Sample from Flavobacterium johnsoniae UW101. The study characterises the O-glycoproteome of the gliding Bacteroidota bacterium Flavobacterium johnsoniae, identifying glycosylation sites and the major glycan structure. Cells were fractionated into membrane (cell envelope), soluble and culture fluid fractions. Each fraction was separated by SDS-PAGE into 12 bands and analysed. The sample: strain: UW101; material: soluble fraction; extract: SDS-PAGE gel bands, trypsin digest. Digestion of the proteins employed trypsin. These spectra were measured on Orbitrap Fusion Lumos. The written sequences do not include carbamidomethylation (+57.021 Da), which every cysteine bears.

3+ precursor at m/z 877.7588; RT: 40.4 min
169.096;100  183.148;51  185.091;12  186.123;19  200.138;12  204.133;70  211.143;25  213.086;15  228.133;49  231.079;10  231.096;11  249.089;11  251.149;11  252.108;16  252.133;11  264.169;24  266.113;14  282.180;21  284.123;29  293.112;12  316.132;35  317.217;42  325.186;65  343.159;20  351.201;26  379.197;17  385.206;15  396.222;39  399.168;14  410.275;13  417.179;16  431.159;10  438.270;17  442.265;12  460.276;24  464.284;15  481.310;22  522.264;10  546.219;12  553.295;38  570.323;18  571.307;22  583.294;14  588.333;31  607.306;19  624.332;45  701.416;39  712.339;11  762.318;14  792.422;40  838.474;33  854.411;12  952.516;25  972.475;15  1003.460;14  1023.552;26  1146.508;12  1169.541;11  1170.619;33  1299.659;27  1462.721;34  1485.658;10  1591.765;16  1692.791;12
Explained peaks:
169.096  b2
204.133  y2
325.186  PLN internal
183.148  PL-CO internal
228.133  LN internal
624.332  b6
317.217  y3
792.422  b8
396.222  b4
701.416  y6
553.295  PLNLD internal
316.132  PAM[Oxidation] internal
1462.721  y12
1170.619  y10
838.474  y7
588.333  y5
284.123  DPA internal
1299.659  y11
1023.552  y9
211.143  PL internal
952.516  y8
264.169  b3-H2O
460.276  y4
571.307  y5-NH3
282.180  b3
343.159  NLD internal
607.306  b6-NH3
186.123  y2-H2O
570.323  y5-H2O
438.270  PLNL internal
379.197  b4-NH3
417.179  PAM[Oxidation]T internal
252.108  NH internal
1591.765  y13
385.206  IQE[Methyl] internal
213.086  DP internal
442.265  y4-H2O
546.219  PAM[Oxidation]TE internal
293.112  EY internal
200.138  LN-CO internal
185.091  DP-CO internal
231.096  TE internal
249.089  M[Oxidation]T internal
1169.541  b11
251.149  HI internal
231.079  M[Oxidation]T-H2O internal
522.264  HIQE[Methyl] internal
431.159  DPAM[Oxidation] internal
Proposed peptides:
* APLNLDPAM[Oxidation]TEYEFANHIQE[Methyl]LGK | strong
Modified residues: oxidation on M9 and methylation on E20
Molecular formula: C117H179N29O38S
Monoisotopic mass: 2630.2687 Da
Precursor mass error: -5.3 ppm
Protein: Glycine dehydrogenase (decarboxylating) (gcvP, A5FMT0)
Species: Flavobacterium johnsoniae
Precursor neutral mass: 2630.255 Da
Order taken from the database: A1-P2, L5-D6, P7-A8, M9-T10, G22-K23